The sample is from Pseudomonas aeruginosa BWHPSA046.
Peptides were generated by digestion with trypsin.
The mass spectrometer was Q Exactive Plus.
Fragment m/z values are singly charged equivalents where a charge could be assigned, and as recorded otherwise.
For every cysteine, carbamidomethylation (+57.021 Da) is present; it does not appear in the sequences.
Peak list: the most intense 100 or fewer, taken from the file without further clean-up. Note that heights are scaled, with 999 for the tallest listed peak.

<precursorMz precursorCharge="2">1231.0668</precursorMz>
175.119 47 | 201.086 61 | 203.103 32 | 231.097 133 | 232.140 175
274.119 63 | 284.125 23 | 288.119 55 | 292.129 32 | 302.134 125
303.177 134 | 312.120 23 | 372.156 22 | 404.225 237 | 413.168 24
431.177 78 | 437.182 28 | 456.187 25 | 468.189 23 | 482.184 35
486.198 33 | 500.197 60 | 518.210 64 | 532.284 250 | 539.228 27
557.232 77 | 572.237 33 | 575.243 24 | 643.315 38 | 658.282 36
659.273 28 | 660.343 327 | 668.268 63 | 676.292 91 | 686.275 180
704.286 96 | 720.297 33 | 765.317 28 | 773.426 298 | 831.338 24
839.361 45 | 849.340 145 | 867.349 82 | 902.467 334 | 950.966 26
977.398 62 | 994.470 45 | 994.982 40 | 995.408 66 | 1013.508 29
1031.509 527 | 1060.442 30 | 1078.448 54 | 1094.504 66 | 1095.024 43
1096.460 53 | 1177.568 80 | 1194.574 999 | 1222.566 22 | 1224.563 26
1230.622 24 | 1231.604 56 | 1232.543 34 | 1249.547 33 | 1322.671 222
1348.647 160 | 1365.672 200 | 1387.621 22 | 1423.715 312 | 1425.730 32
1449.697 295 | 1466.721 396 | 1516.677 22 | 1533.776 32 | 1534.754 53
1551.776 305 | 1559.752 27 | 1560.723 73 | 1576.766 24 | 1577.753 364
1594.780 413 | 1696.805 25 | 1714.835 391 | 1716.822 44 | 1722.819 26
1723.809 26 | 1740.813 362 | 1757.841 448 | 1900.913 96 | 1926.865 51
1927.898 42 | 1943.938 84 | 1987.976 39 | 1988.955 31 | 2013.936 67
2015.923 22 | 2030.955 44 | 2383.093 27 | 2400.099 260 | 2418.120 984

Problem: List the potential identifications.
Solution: TEAESWYQTK[Carbamyl]YEELQQTAGR
Est. probability: 0.90
Lower-ranked matches: none found

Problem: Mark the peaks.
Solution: 175.119 y1, 232.140 y2, 303.177 y3, 404.225 y4, 532.284 y5, 660.343 y6, 773.426 y7, 902.467 y8, 1031.509 y9, 1194.574 y10, 1365.672 y11, 1466.721 y12, 1594.780 y13, 1757.841 y14, 1943.938 y15, 2030.955 y16, 231.097 b2, 302.134 b3, 431.177 b4, 518.210 b5, 704.286 b6, 867.349 b7, 995.408 b8, 1096.460 b9, 643.315 y6-NH3, 1013.508 y9-H2O, 1348.647 y11-NH3, 1449.697 y12-NH3, 1576.766 y13-H2O, 1577.753 y13-NH3, 1740.813 y14-NH3, 2013.936 y16-NH3, 284.125 b3-H2O, 413.168 b4-H2O, 500.197 b5-H2O, 686.275 b6-H2O, 849.340 b7-H2O, 977.398 b8-H2O, 1078.448 b9-H2O, 1249.547 b10-H2O, 203.103 a2, 676.292 a6, 839.361 a7, 201.086 internal EA, 274.119 internal SW, 288.119 internal AES, 292.129 internal YQ, 437.182 internal SWY

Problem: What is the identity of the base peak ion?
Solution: The signal at m/z 1194.574 is annotated y10: the last 10 residues (YEELQQTAGR), charge 1+.